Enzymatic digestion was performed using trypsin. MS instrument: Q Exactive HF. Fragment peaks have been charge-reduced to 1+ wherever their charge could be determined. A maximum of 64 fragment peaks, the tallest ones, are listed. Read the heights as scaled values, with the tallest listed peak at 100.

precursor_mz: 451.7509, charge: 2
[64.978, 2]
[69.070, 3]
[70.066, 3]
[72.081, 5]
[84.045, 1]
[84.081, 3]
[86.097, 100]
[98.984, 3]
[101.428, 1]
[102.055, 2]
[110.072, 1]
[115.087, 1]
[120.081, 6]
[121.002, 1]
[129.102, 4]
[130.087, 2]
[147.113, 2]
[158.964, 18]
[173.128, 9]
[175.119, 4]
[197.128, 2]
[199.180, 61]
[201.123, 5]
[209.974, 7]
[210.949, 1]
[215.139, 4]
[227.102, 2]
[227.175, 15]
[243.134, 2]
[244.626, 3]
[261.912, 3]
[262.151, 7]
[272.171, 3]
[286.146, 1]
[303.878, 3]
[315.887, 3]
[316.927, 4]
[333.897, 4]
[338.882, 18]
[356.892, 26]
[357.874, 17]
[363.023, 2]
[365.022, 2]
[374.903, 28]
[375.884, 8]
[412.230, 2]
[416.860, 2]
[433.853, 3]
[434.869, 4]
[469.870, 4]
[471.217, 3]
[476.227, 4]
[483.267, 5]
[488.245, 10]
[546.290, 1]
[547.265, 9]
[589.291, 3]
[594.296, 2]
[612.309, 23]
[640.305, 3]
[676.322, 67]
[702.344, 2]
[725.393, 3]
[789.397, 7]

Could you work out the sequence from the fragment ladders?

The precursor ion (m/z 451.7509, charge 2+) has a neutral mass of 901.487 Da.

Beginning at water plus a proton (19.018), read the y ions from the C-terminus:
y1 175.119: +156.101 = R
y2 262.151: +87.032 = S
y4 488.245: +226.094 = possibly E + P
y5 589.291: +101.046 = T
y6 676.322: +87.031 = S
Beyond the last y ion, up to the whole peptide (MH+): 226.17 = perhaps L/I + L/I

So far the sequence reads [226.17]ST[226.094]SR, with masses in place of the unread parts.

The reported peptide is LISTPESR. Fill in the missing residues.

226.17 = LI (calculated 226.168)
226.094 = PE (calculated 226.095)
Its calculated mass is 901.487 Da, and the precursor gives 901.487.

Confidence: confident
Fragment assignments: 70.066 [imm P], 84.045 [imm E-18], 86.097 [imm L/I], 102.055 [imm E], 173.128 [internal IS-28], 175.119 [y1], 199.180 [a2], 201.123 [internal IS], 227.102 [internal PE], 227.175 [b2], 244.626 [y4^2], 262.151 [y2], 286.146 [y5-18^2], 471.217 [y4-17], 488.245 [y4], 589.291 [y5], 676.322 [y6]